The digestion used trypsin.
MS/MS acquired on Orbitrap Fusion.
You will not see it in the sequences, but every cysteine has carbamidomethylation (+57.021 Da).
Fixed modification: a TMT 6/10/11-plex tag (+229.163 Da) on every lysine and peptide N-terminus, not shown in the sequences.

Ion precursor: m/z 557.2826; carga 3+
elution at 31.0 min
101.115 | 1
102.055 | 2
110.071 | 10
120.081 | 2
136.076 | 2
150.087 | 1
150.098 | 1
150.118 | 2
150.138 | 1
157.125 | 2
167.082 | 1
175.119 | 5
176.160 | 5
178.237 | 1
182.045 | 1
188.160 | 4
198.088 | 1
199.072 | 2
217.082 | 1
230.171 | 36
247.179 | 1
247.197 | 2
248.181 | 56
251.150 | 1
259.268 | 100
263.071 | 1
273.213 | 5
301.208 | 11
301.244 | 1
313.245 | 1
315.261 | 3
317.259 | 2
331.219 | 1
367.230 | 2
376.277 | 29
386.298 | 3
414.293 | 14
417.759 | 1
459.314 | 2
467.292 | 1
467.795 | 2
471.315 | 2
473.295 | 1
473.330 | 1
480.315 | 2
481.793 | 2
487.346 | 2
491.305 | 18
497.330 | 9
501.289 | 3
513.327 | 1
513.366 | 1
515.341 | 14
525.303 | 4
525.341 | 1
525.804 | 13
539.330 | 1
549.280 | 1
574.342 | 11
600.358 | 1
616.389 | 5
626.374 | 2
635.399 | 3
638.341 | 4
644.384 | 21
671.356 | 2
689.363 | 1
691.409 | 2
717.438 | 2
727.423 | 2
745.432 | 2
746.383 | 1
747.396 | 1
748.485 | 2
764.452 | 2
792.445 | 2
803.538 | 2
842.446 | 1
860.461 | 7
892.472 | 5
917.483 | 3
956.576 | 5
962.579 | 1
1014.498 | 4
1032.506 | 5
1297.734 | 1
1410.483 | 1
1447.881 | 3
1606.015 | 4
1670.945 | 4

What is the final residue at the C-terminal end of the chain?
K, that is, lysine.

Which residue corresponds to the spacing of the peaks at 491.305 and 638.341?
Difference 147.036, in line with methionine (M) with oxidation (residue mass 147.035).

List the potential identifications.
ALTETDGDM(+15.99)DK - high

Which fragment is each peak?
| m/z | ion |
|---|---|
| 102.06 | immonium E |
| 230.17 | whole tag |
| 273.21 | a1 |
| 301.21 | b1 |
| 376.28 | y1 |
| 386.30 | a2 |
| 414.29 | b2 |
| 473.30 | y2-18 |
| 487.35 | a3 |
| 491.31 | y2 |
| 497.33 | b3-18 |
| 515.34 | b3 |
| 574.34 | y3-64 |
| 616.39 | a4 |
| 626.37 | b4-18 |
| 638.34 | y3 |
| 644.38 | b4 |
| 717.44 | a5 |
| 727.42 | b5-18 |
| 745.43 | b5 |
| 842.45 | b6-18 |
| 860.46 | b6 |
| 917.48 | b7 |
| 1014.50 | b8-18 |
| 1032.51 | b8 |

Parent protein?
Elongation factor Ts (tsf, P80700), residues 25 to 35.

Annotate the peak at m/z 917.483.
Peak m/z 917.483 -> b7: the first 7 residues (ALTETDG), charge 1+.